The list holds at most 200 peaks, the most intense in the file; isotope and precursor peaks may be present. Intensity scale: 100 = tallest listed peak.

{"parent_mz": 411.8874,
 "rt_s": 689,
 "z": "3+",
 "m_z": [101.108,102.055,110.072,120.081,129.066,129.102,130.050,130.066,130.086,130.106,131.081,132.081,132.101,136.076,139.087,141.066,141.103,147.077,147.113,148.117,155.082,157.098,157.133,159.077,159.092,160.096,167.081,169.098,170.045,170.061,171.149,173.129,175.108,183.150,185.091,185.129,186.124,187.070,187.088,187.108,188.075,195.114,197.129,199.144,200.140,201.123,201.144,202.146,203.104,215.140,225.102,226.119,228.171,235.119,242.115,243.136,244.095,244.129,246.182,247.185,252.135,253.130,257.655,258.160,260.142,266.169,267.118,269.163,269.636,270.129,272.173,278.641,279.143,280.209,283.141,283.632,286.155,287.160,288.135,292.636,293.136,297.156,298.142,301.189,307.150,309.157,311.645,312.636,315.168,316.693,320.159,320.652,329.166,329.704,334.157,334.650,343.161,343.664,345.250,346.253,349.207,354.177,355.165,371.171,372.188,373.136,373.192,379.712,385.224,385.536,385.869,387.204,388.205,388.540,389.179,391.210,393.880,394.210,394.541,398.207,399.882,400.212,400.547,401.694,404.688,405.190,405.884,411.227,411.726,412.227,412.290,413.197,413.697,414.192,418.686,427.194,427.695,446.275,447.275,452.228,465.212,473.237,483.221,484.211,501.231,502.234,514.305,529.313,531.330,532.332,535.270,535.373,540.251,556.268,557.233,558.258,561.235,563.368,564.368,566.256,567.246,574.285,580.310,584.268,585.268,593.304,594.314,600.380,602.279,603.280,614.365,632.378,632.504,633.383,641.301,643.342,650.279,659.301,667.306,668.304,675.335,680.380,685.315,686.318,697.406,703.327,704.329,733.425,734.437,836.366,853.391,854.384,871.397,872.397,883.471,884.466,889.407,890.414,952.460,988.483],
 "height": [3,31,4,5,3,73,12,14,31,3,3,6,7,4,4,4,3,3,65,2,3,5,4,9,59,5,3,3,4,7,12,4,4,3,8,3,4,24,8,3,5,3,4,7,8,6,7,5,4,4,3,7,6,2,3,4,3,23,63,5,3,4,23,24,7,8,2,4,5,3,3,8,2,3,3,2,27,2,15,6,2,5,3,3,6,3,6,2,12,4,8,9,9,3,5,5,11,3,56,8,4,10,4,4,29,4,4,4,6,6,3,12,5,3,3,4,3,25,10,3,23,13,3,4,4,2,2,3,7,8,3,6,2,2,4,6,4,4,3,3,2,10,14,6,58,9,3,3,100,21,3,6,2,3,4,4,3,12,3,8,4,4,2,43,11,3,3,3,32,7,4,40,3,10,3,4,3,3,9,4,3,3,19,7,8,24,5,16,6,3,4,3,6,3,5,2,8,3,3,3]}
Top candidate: KGEGETTWVVK - very strong
Modified residues: none
Chemical formula: C55H88N14O18
Error: +0.2 ppm
Intensity explained: 66%
Bond coverage: 9 of 10
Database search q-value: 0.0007
Protein match: Carbon monoxide dehydrogenase (SAMN02745218_01605, A0A1M4ZHV6)
Protein positions: 179-189
Peptide ends: one end was not made by the enzyme
Marked peaks:
mz,ion
101.108,a1
102.055,Imm-E
129.102,y1-H2O
130.086,y1-NH3
147.113,y1
148.117,y1 isotope
159.077,GE-CO internal
159.092,Imm-W
160.096,Imm-W isotope
169.098,b2-NH3
171.149,VV-CO internal
173.129,y3(2+)
175.108,TT-CO internal
185.091,TT-H2O internal
186.124,b2
187.070,GE internal
188.075,GE internal isotope
199.144,VV internal
203.104,TT internal
228.171,y2-H2O
242.115,b5-H2O(2+)
244.095,GEG internal
246.182,y2
247.185,y2 isotope
257.655,y4-NH3(2+)
258.160,WV-CO internal
260.142,TW-CO internal
266.169,y4(2+)
286.155,WV internal
287.160,WV internal isotope
288.135,TW internal
292.636,b6-H2O(2+)
293.136,b6-H2O(2+) isotope
297.156,b3-H2O
298.142,b3-NH3
315.168,b3
316.693,y5(2+)
343.161,b7-H2O(2+)
343.664,b7-H2O(2+) isotope
345.250,y3
346.253,y3 isotope
354.177,b4-H2O
355.165,b4-NH3
371.171,TTW-H2O internal
372.188,b4
373.136,GEGE internal
373.192,b4 isotope
385.224,WVV internal
387.204,TWV internal
388.205,TWV internal isotope
389.179,TTW internal
405.884,precursor-H2O(3+)
473.237,a5
483.221,b5-H2O
501.231,b5
502.234,b5 isotope
514.305,y4-NH3
531.330,y4
532.332,y4 isotope
535.270,b10-H2O(2+)
574.285,a6
584.268,b6-H2O
585.268,b6-H2O isotope
602.279,b6
603.280,b6 isotope
614.365,y5-H2O
632.378,y5
633.383,y5 isotope
675.335,a7
685.315,b7-H2O
686.318,b7-H2O isotope
703.327,b7
704.329,b7 isotope
733.425,y6
871.397,b8-H2O
872.397,b8-H2O isotope
889.407,b8
890.414,b8 isotope
988.483,b9

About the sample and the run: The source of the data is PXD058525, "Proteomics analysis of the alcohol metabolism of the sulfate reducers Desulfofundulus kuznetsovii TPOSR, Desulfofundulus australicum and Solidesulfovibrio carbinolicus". Recorded for this sample: organism: Desulfofundulus kuznetsovii; strain: TPOSR; material: cells; genotype: wild type; treatment: electron donor: butanol; dose: 5 mM; medium: sulfate basal medium with cobalt and vitamin B12; time: mid-exponential phase; setting: 55 °C. The protein sample was treated with trypsin for digestion. MS/MS on Orbitrap Exploris 480, fragmentation by HCD.